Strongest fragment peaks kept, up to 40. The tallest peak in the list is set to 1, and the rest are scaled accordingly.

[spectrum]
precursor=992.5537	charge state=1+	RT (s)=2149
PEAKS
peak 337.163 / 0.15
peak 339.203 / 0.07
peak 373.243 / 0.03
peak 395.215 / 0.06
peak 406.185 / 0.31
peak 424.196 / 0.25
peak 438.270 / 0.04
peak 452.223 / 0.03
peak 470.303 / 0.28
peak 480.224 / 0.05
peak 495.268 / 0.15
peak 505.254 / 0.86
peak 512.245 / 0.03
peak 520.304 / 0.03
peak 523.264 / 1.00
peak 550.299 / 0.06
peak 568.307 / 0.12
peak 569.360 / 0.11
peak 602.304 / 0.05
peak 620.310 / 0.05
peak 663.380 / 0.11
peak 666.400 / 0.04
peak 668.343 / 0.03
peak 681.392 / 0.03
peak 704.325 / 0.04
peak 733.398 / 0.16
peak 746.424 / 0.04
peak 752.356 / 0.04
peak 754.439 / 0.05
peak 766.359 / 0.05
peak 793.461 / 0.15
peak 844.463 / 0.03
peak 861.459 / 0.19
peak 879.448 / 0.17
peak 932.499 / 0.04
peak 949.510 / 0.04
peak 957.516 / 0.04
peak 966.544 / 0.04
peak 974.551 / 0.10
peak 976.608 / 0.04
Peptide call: AQHSVPLQL
Confidence in the match: very high
Mods: none | Share of listed intensity explained: 77% | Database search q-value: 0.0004 | Precursor neutral mass: 991.546 Da | Order taken from the database: A1-Q2
Peak labels: 337.163 is b3, 339.203 is internal PLQ, 373.243 is y3, 406.185 is b4-H2O, 424.196 is b4, 438.270 is internal VPLQ, 452.223 is internal QHSV, 470.303 is y4, 495.268 is a5, 505.254 is b5-H2O, 523.264 is b5, 569.360 is y5, 602.304 is b6-H2O, 620.310 is b6, 733.398 is b7, 793.461 is y7, 861.459 is b8, 974.551 is parent-H2O

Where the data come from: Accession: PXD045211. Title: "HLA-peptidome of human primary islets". The biological material was derived from Homo sapiens. Islets lysed by bead beating in IGEPAL buffer; HLA-I complexes immunoprecipitated with W6/32 beads, peptides acid-eluted, 5 kDa filtered, C18 cleaned; nanoElute Aurora C18 60 min gradient on timsTOF SCP, DDA-PASEF. Protease digestion: not performed. The spectra were recorded on timsTOF SCP.